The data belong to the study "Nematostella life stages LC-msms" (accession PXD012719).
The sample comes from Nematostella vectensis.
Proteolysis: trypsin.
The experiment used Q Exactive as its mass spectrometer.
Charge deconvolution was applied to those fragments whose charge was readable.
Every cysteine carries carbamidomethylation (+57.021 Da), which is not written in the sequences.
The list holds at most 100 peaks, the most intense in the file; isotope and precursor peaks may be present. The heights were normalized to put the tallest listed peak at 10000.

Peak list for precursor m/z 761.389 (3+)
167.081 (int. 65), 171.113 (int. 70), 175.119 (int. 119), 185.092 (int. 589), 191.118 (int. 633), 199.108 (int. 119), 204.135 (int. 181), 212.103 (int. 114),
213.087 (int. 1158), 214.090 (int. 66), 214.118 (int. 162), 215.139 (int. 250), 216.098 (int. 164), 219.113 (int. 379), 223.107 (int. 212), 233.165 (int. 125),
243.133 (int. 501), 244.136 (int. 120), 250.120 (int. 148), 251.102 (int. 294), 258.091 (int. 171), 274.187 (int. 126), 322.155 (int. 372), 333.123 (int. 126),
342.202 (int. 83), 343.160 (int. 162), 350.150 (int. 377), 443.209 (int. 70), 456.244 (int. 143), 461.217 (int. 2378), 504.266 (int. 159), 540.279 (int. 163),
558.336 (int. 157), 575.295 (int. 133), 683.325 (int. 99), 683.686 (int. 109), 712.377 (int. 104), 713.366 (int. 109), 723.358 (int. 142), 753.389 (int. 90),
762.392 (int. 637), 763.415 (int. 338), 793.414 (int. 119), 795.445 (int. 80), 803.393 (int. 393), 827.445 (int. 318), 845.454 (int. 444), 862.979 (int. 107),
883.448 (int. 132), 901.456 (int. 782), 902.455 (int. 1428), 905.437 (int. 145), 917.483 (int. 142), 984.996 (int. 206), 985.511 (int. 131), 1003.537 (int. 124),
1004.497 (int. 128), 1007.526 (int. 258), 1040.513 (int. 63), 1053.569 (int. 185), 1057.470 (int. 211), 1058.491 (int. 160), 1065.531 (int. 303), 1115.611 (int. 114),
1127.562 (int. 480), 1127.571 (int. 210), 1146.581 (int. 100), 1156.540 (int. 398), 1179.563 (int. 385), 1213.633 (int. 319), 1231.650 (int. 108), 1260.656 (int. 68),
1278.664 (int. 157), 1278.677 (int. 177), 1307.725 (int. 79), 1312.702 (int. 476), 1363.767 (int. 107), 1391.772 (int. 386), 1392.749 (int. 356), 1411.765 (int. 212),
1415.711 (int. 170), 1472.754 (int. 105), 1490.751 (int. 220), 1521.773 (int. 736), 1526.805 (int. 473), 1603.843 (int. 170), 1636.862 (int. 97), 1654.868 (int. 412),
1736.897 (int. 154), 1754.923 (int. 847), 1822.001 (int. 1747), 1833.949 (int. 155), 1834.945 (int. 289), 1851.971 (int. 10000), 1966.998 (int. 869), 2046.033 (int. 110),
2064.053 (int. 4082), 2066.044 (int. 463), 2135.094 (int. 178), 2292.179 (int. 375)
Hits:
1) FAPDPTQNVVRPDGLTIPCGK (prob. 99%)
Modifications: only the fixed ones
Calculated mass: 2281.1525 Da
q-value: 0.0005
Source protein: Poly [ADP-ribose] polymerase (NEMVEDRAFT_v1g161451, A7RQ13)
Location: 432-452
Organism: Nematostella vectensis
Neutral mass: 2281.145 Da
Order not shown by the fragments: R11-D13, G14-I17, P18-C19, G20-K21
Ions assigned: 204.135 is y2, 461.217 is y4, 845.454 is y8, 1213.633 is y11, 1312.702 is y12, 1411.765 is y13, 763.415 is y14++, 827.445 is y15++, 1754.923 is y16, 1851.971 is y17, 1966.998 is y18, 2064.053 is y19, 2135.094 is y20, 219.113 is b2, 443.209 is y4-H2O, 1040.513 is y10-NH3, 1736.897 is y16-H2O, 1833.949 is y17-H2O, 1834.945 is y17-NH3, 917.483 is y17-H2O++, 2046.033 is y19-H2O, 191.118 is a2, 171.113 is int(GL), 185.092 is int(PD-CO), 199.108 is int(PT), 213.087 is int(PD), 214.118 is int(NV), 215.139 is int(LT), 258.091 is int(PC), 540.279 is int(PTQNV), 214.090 is int(PD) isotope